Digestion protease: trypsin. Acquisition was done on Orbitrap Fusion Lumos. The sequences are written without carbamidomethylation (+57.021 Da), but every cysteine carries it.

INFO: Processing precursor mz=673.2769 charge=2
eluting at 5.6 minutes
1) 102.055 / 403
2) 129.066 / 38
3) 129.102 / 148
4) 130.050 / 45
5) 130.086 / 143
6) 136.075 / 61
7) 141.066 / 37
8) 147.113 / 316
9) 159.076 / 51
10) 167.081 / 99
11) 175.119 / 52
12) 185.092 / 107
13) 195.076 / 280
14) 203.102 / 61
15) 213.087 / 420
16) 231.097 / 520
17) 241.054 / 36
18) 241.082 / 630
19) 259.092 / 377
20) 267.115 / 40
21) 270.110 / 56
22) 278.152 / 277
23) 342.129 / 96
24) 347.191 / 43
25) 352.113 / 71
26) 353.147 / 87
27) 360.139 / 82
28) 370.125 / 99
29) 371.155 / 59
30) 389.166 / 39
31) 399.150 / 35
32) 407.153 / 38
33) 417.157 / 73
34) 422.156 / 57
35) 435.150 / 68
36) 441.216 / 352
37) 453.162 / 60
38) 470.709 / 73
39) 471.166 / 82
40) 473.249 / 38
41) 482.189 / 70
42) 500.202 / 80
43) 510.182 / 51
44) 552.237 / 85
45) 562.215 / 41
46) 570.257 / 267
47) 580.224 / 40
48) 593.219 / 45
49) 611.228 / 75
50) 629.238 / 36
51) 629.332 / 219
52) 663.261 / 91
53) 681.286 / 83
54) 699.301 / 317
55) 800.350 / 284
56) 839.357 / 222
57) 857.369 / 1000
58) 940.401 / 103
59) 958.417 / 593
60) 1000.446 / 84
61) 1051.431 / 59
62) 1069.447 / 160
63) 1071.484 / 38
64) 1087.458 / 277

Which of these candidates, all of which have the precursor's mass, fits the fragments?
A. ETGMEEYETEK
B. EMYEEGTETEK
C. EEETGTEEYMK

C = EEETGTEEYMK.

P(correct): 0.99
Peak labels: 147.113 = y1; 278.152 = y2; 441.216 = y3; 570.257 = y4; 699.301 = y5; 800.350 = y6; 857.369 = y7; 958.417 = y8; 1087.458 = y9; 259.092 = b2; 129.102 = y1-H2O; 130.086 = y1-NH3; 681.286 = y5-H2O; 839.357 = y7-H2O; 940.401 = y8-H2O; 470.709 = y8-H2O 2+; 1069.447 = y9-H2O; 241.082 = b2-H2O; 370.125 = b3-H2O; 471.166 = b4-H2O; 629.238 = b6-H2O; 102.055 = a1; 231.097 = a2; 360.139 = a3; 141.066 = int TG-H2O; 159.076 = int TG; 389.166 = int ETGT; 422.156 = int EEY; 136.075 = imm. Y